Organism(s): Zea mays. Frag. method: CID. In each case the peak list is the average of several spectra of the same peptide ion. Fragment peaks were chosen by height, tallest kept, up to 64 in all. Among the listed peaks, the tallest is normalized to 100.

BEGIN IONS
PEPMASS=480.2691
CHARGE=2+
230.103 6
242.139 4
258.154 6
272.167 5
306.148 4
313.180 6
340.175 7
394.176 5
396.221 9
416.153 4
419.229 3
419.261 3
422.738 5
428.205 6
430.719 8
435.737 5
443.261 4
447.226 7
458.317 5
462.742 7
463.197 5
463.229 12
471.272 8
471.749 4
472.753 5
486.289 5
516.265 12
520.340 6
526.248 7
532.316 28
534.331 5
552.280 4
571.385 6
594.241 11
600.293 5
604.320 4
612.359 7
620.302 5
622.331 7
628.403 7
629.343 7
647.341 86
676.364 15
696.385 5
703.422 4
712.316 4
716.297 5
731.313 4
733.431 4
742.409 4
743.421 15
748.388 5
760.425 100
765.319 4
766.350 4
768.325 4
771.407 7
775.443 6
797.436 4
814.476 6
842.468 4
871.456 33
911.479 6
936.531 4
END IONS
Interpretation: AQLDLFPR [near certain]
PTMs: none
Molecular formula: C44H70N12O12
Theoretical neutral mass: 958.5236 Da
Backbone bonds with an ion: 5 of 7
Stretches of unproven order: A1-Q2, P7-R8
Matched peaks:
y2 +PR 272.167
y3 +F 419.229
y4 +L 532.316
y5 +D 647.341
y6 +L 760.425
b3 +AQL 313.180
b4 +D 428.205
y4-NH3^2 258.154
y5-H2O 629.343
y6-H2O 742.409
y7-NH3 871.456
y7-H2O^2 435.737
precursor-NH3^2 471.749